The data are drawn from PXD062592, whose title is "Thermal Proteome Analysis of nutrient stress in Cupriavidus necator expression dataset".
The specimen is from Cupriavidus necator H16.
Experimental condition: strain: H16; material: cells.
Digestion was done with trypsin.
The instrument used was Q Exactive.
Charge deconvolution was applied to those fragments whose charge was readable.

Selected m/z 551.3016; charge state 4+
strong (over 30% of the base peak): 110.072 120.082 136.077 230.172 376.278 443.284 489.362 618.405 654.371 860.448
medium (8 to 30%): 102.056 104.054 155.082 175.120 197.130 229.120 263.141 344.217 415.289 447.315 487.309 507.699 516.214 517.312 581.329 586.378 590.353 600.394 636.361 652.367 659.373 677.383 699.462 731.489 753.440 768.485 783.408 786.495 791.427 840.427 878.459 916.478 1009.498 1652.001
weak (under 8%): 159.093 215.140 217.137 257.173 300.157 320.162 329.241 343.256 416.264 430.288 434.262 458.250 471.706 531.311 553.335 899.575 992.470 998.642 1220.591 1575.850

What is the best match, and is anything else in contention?
1) (+229.16)-GGVFSNSMIDAYIELK(+229.16) (99%)

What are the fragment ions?
102.056 → immonium E
104.054 → immonium M
120.082 → immonium F
136.077 → immonium Y
229.120 → int(ID)
230.172 → intact tag
300.157 → int(IDA)
344.217 → b2
376.278 → y1
415.289 → a3
443.284 → b3
489.362 → y2
590.353 → b4
600.394 → y3-H2O
618.405 → y3
659.373 → b5-H2O
677.383 → b5
731.489 → y4
791.427 → b6
860.448 → b7-H2O
878.459 → b7
992.470 → b8-NH3
1009.498 → b8
1220.591 → b10-NH3

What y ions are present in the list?
y1, y2, y3 and y4.

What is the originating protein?
Glutamine synthetase (glnA1, Q0K990), residues 434 to 449.

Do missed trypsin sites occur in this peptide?
Missed cleavages: none.

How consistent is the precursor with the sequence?
Error in ppm: -1.6 (calculated m/z 551.3025).